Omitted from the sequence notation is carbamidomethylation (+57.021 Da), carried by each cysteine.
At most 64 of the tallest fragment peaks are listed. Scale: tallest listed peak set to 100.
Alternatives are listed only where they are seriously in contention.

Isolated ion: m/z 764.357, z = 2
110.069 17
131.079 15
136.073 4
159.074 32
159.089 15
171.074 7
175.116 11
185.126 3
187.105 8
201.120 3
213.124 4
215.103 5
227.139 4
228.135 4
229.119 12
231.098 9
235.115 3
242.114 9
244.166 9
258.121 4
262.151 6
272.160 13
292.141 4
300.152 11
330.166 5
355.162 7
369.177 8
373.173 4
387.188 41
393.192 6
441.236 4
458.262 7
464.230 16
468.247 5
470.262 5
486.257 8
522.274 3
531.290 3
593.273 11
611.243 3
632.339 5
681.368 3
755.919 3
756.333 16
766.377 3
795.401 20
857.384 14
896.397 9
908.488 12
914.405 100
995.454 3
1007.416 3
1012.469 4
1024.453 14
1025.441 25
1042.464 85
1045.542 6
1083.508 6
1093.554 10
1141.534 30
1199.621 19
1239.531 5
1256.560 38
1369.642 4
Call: SALDVQGTYEAMSR (very high, 99%)
Modifications: none
Elemental formula: C63H102N18O24S
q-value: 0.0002
Organism: Streptomyces rimosus
Order not shown by the fragments: S1-A2, S13-R14
Peak labels: [(131.079, "a2"), (136.073, "Y immonium"), (159.074, "b2"), (215.103, "DV internal"), (228.135, "VQ internal"), (229.119, "LD internal"), (244.166, "a3"), (262.151, "y2"), (272.160, "b3"), (369.177, "b4-H2O"), (387.188, "b4"), (393.192, "y3"), (458.262, "a5"), (464.230, "y4"), (468.247, "b5-H2O"), (486.257, "b5"), (593.273, "y5"), (756.333, "y6"), (857.384, "y7"), (896.397, "y8-H2O"), (914.405, "y8"), (1024.453, "y9-H2O"), (1025.441, "y9-NH3"), (1042.464, "y9"), (1141.534, "y10"), (1239.531, "y11-NH3"), (1256.560, "y11"), (1369.642, "y12")]

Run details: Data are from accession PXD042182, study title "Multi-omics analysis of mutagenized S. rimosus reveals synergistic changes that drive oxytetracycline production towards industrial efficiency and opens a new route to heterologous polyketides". Sample source (organism): Streptomyces rimosus subsp. rimosus. The sample: material: cells. Proteins were cut into peptides with trypsin. Instrument of acquisition: Q Exactive HF. Multiply charged fragments may be listed at their singly charged m/z, since the data were charge-deconvoluted.